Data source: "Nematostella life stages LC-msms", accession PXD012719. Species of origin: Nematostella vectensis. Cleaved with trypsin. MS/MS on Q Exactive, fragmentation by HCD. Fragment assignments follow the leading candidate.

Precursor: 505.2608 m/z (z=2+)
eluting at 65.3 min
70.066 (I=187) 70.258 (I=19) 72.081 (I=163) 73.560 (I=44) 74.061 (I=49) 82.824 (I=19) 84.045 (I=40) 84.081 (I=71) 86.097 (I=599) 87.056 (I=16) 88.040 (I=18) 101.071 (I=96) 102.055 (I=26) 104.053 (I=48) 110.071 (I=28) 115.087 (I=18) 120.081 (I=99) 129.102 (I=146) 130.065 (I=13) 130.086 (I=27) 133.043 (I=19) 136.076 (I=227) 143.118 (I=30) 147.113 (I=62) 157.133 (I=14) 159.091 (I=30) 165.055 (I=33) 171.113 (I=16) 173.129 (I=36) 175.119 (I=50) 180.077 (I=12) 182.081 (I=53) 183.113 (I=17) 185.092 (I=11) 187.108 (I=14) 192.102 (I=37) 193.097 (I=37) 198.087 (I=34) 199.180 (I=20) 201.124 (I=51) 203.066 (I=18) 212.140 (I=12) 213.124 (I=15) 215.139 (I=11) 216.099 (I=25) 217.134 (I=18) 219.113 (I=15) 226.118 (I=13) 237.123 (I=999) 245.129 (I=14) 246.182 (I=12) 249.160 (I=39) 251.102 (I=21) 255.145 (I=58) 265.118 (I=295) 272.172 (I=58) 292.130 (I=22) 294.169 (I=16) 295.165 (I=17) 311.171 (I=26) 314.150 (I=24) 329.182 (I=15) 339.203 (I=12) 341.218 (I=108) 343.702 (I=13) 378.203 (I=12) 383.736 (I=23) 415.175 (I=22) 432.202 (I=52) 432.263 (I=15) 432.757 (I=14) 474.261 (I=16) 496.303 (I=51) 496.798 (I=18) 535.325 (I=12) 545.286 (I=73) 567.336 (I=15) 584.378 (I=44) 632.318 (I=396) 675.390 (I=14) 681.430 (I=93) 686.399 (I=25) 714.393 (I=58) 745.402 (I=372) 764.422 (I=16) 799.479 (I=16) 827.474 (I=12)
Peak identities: 175.119 y1 +R | 272.172 y2 +P | 432.202 y3 +C[Carbamidomethyl] | 545.286 y4 +L | 632.318 y5 +S | 745.402 y6 +I | 265.118 b2 +TY | 378.203 b3 +I | 255.145 y2-NH3 | 415.175 y3-NH3 | 74.061 a1 | 237.123 a2 | 173.129 int IS-CO | 183.113 int IS-H2O | 201.124 int IS | 70.066 P immonium | 86.097 L/I immonium | 133.043 C(cam) immonium | 136.076 Y immonium
Call: TYISLC[Carbamidomethyl]PR
Assignment confidence: 0.99
Modified residues: carbamidomethylation on C6; Matched intensity: 62%; Bond coverage: 6 of 7; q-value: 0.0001; Precursor neutral mass: 1008.507 Da